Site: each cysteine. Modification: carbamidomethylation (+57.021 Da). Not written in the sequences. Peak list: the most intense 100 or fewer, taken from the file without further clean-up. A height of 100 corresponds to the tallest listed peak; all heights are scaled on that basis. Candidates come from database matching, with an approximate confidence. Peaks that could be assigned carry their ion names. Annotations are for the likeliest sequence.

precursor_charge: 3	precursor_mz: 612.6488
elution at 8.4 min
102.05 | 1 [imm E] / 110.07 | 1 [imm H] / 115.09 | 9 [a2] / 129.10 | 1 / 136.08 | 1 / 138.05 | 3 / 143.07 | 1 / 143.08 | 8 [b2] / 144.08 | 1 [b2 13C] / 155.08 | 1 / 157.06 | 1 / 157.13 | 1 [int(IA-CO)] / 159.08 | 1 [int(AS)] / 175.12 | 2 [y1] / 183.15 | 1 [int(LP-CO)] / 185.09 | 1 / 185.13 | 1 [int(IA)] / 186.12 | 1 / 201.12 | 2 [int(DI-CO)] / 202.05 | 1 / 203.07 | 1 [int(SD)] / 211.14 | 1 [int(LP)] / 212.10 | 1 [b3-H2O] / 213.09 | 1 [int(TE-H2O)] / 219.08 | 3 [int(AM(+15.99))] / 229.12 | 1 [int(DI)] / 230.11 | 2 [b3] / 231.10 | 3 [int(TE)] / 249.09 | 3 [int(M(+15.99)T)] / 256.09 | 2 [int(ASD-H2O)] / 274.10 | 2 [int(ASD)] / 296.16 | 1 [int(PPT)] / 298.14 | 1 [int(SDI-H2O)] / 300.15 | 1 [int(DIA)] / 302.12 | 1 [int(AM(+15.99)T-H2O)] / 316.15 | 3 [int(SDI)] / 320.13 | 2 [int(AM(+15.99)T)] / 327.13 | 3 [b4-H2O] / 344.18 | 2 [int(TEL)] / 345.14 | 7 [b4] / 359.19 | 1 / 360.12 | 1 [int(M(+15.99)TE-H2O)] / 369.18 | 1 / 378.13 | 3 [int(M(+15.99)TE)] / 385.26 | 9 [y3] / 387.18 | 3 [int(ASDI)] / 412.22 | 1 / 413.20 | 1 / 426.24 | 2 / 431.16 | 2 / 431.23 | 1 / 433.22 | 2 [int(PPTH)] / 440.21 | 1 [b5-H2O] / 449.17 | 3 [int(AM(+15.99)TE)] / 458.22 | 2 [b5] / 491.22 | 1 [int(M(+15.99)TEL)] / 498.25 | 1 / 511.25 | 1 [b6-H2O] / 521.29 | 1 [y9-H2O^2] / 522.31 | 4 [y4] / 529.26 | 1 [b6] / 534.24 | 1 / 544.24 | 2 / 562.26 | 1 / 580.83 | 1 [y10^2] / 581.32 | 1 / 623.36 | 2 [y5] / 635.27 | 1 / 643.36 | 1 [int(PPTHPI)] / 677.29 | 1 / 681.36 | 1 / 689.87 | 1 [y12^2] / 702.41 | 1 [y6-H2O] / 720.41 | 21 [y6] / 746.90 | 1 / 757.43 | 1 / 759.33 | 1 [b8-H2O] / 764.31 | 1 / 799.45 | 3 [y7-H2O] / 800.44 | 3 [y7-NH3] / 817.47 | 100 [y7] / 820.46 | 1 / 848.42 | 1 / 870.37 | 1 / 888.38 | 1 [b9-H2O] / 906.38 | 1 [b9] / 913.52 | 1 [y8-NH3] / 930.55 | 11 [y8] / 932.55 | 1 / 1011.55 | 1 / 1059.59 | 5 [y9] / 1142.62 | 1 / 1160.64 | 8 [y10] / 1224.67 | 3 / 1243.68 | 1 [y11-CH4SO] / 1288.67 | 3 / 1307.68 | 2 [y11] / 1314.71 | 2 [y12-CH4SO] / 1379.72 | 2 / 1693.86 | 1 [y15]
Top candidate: AASDIAM(+15.99)TELPPTHPIR
Chance of being right: 99%
Modifications: oxidation on M7 | Chemical formula: C79H130N22O26S | Mass error: -0.1 ppm | Residues the ladder does not order: P15-I16

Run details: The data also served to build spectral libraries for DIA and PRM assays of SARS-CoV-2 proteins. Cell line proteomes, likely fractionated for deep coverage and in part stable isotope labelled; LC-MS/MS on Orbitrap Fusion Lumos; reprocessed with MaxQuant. Peptides were generated by digestion with trypsin. The instrument used was Orbitrap Fusion Lumos.